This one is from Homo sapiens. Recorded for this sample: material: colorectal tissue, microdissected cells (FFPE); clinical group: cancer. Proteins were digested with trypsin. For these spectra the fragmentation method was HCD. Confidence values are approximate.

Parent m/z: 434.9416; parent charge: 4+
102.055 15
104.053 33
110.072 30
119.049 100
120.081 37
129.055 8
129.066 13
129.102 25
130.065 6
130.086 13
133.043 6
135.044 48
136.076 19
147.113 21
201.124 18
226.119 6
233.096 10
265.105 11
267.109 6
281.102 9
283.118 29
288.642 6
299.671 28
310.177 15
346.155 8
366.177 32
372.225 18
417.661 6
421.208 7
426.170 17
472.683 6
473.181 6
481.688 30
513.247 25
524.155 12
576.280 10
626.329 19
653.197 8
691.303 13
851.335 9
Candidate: DLHFLMEC(cam)N(deam)HEYK
Estimated confidence: very high, 99%
PTMs: carbamidomethylation on C8 and deamidation on N9
Molecular formula: C76H109N19O24S2
Precursor error: +2.2 ppm
Explained intensity: 57%
Cleavages seen: 8 of 12
Neutral mass: 1735.737 Da
Stretches of unproven order: D1-H3, M6-E7, H10-E11
Ion assignments: 120.081 imm F, 104.053 imm M, 366.177 b3, 481.688 y7-H2O++, 110.072 imm H, 129.102 y1-H2O, 513.247 b4, 147.113 y1, 136.076 imm Y, 626.329 b5, 201.124 a2, 426.170 y6++, 102.055 imm E, 310.177 y2, 130.086 y1-NH3, 691.303 y5, 576.280 y4, 851.335 y6, 346.155 y5++, 421.208 y3-H2O, 288.642 y4++, 133.043 imm C(cam), 267.109 internal HE, 417.661 y6-NH3++